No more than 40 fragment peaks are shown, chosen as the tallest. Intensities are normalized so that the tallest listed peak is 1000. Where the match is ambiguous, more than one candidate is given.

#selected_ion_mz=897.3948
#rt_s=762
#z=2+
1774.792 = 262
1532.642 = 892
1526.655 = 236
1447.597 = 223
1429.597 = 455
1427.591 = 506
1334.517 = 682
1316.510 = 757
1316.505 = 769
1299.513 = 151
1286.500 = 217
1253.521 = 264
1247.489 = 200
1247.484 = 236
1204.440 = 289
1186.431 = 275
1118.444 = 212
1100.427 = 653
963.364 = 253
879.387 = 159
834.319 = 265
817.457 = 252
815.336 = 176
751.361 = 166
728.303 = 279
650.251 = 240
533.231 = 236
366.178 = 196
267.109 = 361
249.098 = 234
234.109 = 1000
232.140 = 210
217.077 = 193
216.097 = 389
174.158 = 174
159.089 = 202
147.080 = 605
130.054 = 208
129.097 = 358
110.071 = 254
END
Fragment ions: {"234.109": "y2", "216.097": "b2", "728.303": "b6", "815.336": "b7", "1118.444": "b10", "1247.484": "b11", "1334.517": "b12", "1447.597": "b13", "1100.427": "b10-H2O", "1316.505": "b12-H2O", "1429.597": "b13-H2O", "366.178": "int EHV", "110.071": "H immonium"}
Likeliest peptide: NTM(+15.99)EHVSSSEESIISQ (95%)
Modified residues: oxidation on M3
Molecular formula: C71H116N20O32S
Monoisotopic mass: 1792.7785 Da
Bonds covered: 8 of 15
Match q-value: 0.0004
Observed mass: 1792.775 Da

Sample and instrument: For digestion, trypsin was used.